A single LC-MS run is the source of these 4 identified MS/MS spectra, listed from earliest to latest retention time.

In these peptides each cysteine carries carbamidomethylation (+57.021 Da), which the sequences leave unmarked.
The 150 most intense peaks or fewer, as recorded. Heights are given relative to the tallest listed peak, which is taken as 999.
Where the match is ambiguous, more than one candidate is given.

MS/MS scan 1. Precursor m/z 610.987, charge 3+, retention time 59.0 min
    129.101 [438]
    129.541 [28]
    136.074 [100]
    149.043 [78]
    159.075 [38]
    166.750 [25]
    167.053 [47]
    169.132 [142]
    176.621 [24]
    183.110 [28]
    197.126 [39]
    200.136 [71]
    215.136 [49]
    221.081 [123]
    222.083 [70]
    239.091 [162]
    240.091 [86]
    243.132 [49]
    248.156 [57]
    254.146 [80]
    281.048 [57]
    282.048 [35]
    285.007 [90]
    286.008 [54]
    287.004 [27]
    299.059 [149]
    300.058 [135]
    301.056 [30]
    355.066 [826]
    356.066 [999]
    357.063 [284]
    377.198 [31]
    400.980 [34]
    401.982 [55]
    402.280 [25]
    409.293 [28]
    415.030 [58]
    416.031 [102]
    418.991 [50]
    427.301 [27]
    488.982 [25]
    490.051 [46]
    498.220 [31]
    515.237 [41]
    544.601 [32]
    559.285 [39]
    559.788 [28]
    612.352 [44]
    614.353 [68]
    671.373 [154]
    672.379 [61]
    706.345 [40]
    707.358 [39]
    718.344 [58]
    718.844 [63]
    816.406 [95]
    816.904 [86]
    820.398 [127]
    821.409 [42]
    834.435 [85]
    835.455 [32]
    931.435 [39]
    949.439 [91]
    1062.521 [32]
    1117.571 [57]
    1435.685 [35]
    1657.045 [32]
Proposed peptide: AKPVSSGSPWYGPDRVK
Match confidence: 90%
Calculated monoisotopic mass: 1829.9424 Da | Matched intensity: 24% | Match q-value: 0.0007
Peak annotations: 402.280 y3, 614.353 y5, 671.373 y6, 834.435 y7, 1117.571 y9, 559.285 y9++, 1435.685 y13, 718.344 y13++, 816.406 y15++, 544.601 y15+++, 200.136 b2, 129.101 y1-H2O, 183.110 b2-NH3, 136.074 imm. Y, 559.788 y9++ 13C, 672.379 y6 13C, 718.844 y13++ 13C, 816.904 y15++ 13C

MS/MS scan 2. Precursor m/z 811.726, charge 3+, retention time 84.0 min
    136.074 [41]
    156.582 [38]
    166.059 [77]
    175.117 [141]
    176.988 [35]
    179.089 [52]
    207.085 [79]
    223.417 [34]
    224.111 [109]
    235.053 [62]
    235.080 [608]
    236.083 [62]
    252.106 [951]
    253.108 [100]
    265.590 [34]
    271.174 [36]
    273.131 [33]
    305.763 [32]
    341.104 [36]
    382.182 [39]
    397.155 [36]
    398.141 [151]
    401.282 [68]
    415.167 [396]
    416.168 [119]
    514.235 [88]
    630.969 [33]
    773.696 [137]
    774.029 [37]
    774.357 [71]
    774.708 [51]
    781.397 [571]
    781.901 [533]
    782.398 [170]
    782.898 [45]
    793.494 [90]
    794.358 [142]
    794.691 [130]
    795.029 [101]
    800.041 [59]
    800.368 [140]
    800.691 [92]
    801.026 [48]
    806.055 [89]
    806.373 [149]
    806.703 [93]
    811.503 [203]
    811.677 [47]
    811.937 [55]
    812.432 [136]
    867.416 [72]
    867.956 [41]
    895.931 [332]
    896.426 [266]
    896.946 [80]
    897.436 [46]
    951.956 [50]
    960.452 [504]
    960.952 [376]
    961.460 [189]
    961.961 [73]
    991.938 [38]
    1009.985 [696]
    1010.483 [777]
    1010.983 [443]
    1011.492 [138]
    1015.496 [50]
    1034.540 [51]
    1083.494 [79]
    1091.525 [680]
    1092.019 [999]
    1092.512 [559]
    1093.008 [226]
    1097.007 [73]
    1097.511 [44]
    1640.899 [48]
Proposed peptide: NHYVEGGDAGNRENYINELIR
Match confidence: 90%
Calculated monoisotopic mass: 2432.1469 Da | Matched intensity: 79% | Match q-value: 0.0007
Peak annotations: 175.117 y1, 401.282 y3, 781.397 y13++, 867.416 y15++, 895.931 y16++, 960.452 y17++, 1009.985 y18++, 1091.525 y19++, 773.696 y20+++, 252.106 b2, 415.167 b3, 514.235 b4, 271.174 y2-NH3, 235.080 b2-NH3, 397.155 b3-H2O, 398.141 b3-NH3, 224.111 a2, 136.074 imm. Y, 236.083 b2-NH3 13C, 253.108 b2 13C, 416.168 b3 13C, 774.029 y20+++ 13C, 774.357 y20+++ 13C2, 781.901 y13++ 13C, 782.398 y13++ 13C2, 782.898 y13++ 13C3, 896.426 y16++ 13C, 960.952 y17++ 13C, 961.460 y17++ 13C2, 961.961 y17++ 13C3, 1010.483 y18++ 13C, 1010.983 y18++ 13C2, 1011.492 y18++ 13C3, 1092.019 y19++ 13C, 1092.512 y19++ 13C2, 1093.008 y19++ 13C3

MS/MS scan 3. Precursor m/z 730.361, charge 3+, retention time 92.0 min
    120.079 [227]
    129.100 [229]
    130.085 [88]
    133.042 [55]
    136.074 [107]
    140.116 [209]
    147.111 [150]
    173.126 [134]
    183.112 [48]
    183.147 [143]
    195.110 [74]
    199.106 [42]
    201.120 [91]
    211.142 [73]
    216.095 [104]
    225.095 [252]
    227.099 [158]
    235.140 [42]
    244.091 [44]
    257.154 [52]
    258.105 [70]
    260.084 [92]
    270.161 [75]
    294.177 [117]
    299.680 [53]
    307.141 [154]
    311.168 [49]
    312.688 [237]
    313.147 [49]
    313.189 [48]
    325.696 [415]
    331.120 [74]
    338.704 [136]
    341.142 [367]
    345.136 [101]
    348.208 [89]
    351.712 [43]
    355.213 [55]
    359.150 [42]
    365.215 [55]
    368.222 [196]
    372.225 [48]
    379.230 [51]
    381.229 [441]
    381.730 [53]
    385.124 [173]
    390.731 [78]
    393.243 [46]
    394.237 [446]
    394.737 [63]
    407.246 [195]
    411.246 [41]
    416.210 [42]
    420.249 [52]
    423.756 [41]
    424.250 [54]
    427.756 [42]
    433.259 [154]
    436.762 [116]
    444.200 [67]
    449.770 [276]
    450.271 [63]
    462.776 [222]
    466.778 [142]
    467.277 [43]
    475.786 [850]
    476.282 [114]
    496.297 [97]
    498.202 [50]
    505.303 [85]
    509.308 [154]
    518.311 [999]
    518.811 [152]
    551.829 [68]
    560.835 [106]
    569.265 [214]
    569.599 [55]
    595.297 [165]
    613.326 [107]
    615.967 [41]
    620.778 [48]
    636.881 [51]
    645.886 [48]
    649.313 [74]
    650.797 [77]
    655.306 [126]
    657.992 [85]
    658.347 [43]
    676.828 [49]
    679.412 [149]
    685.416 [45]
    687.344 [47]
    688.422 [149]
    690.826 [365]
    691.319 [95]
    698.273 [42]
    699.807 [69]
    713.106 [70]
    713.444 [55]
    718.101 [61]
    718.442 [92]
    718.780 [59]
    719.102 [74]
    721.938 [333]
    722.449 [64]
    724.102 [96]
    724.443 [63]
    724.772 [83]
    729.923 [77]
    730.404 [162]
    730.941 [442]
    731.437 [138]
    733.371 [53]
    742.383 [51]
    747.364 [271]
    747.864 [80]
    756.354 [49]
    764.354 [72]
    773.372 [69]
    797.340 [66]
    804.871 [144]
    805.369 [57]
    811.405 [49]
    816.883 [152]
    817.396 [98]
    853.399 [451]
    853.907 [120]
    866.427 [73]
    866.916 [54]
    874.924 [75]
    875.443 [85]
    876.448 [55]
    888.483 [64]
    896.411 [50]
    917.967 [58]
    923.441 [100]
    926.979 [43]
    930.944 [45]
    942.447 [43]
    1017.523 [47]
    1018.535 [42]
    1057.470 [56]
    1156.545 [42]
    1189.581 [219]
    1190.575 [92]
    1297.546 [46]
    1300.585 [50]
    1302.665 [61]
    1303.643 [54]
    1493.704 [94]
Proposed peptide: ISQEVSGDALGDEFKGYVFK
Match confidence: 90%
Calculated monoisotopic mass: 2188.0688 Da | Matched intensity: 15% | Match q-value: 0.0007
Peak annotations: 147.111 y1, 294.177 y2, 393.243 y3, 613.326 y5, 888.483 y7, 1017.523 y8, 1189.581 y10, 595.297 y10++, 1302.665 y11, 687.344 y12++, 773.372 y14++, 816.883 y15++, 866.427 y16++, 930.944 y17++, 201.120 b2, 817.396 b16++, 129.100 y1-H2O, 130.085 y1-NH3, 764.354 y14-H2O++, 183.112 b2-H2O, 311.168 b3-H2O, 173.126 a2, 120.079 imm. F, 136.074 imm. Y, 1018.535 y8 13C, 1190.575 y10 13C

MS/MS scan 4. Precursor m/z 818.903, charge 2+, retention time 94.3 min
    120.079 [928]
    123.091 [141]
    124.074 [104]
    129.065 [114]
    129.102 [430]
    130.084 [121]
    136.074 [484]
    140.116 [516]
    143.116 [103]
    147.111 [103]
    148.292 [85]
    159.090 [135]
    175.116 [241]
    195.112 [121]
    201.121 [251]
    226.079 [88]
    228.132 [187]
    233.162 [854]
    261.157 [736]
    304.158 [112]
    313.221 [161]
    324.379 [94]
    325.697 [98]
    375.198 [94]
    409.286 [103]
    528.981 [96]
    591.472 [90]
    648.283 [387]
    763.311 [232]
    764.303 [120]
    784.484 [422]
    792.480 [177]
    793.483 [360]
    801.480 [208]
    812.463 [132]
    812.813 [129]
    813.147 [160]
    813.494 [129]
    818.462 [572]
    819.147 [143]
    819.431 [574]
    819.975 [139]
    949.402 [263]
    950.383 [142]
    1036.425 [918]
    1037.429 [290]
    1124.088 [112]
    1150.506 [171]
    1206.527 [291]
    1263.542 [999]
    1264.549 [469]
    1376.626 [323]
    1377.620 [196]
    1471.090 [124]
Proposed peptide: LFIGGISWDTNEER
Match confidence: 99%
Calculated monoisotopic mass: 1635.7893 Da | Matched intensity: 54% | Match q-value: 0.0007
Peak annotations: 175.116 y1, 304.158 y2, 648.283 y5, 763.311 y6, 949.402 y7, 1036.425 y8, 1206.527 y10, 1263.542 y11, 1376.626 y12, 261.157 b2, 233.162 a2, 201.121 int(IS), 228.132 int(IGG), 375.198 int(FIGG), 120.079 imm. F, 159.090 imm. W, 1037.429 y8 13C, 1264.549 y11 13C, 1377.620 y12 13C

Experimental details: The sample: organism: Nicotiana benthamiana. Protein digestion was performed with trypsin. MS/MS on Orbitrap Exploris 480, fragmentation by HCD.